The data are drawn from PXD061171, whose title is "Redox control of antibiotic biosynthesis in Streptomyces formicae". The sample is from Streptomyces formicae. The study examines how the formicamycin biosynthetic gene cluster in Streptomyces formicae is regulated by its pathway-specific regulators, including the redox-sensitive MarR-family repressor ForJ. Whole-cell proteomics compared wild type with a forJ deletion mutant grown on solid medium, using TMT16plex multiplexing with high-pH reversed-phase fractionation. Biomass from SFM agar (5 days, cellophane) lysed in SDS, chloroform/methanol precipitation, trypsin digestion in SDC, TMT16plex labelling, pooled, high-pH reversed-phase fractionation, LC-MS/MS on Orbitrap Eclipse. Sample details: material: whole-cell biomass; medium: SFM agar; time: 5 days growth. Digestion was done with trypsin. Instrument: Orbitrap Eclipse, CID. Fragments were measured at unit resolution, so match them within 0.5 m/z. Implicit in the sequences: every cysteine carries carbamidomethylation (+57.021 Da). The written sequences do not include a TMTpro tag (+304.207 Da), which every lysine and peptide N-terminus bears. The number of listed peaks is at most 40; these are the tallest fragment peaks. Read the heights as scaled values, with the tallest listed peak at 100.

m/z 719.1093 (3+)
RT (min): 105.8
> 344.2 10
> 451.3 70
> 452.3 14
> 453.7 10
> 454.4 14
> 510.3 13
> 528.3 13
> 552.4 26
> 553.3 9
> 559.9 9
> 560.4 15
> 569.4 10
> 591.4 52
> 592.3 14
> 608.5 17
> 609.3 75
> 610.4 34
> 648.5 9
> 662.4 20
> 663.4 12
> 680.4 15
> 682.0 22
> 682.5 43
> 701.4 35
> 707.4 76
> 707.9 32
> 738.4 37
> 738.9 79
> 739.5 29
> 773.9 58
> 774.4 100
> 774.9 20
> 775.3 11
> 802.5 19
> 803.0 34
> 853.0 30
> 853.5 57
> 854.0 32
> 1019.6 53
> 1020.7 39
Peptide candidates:
* VAFVNALPVFIAGTK, 0.90
Modifications: only the fixed ones; Molecular formula: C91[13C]14H169N19[15N]4O24; Bonds covered: 7 of 14; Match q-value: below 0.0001; Organism: Streptomyces formicae; Neutral mass: 2154.306 Da; Residues the ladder does not order: V1-L7, P8-V9
Peak identities:
451.3  y1
452.3  y1 isotope
510.3  b7++
552.4  y2
553.3  y2 isotope
559.9  y8-H2O++
608.5  b9++
609.3  y3
610.4  y3 isotope
662.4  y4-H2O
680.4  y4
682.0  b10++
738.9  b11++
774.4  b12++
803.0  b13++
853.5  b14++
1019.6  b7
1020.7  b7 isotope